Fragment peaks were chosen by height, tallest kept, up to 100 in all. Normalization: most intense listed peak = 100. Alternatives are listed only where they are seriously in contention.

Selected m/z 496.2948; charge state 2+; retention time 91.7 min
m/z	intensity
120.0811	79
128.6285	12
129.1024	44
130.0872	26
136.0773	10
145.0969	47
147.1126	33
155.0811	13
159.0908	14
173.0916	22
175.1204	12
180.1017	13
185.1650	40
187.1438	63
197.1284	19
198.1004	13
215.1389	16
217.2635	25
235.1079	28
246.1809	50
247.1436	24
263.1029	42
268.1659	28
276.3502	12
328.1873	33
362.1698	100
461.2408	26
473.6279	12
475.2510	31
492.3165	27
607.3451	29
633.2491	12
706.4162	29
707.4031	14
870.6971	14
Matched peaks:
y1: 147.1126
y2: 246.1809
y4: 492.3165
y5: 607.3451
y6: 706.4162
b2: 173.0916
y1-H2O: 129.1024
y1-NH3: 130.0872
b2-H2O: 155.0811
b3-H2O: 268.1659
a2: 145.0969
internal LVD: 328.1873
internal VDF: 362.1698
internal VDFV: 461.2408
internal LVDF: 475.2510
immonium F: 120.0811
Peptide call: ATLVDFVVK (almost certain)
Mods: none
Formula: C47H78N10O13
Theoretical neutral mass: 990.5750 Da
Mass error: +0.1 ppm
Explained intensity: 61%
Bond coverage: 6 of 8
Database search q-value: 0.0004
Protein's organism: Proteus mirabilis
Neutral mass: 990.575 Da
Residues whose order the peaks leave open: A1-T2, F6-V7

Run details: The study's record names Candida albicans and Proteus mirabilis HI4320. Sample details: strain: HI4320; medium: KBM cell culture medium; treatment: none (unconditioned medium); time: 5 h. enzyme=trypsin. Spectra from Q Exactive HF.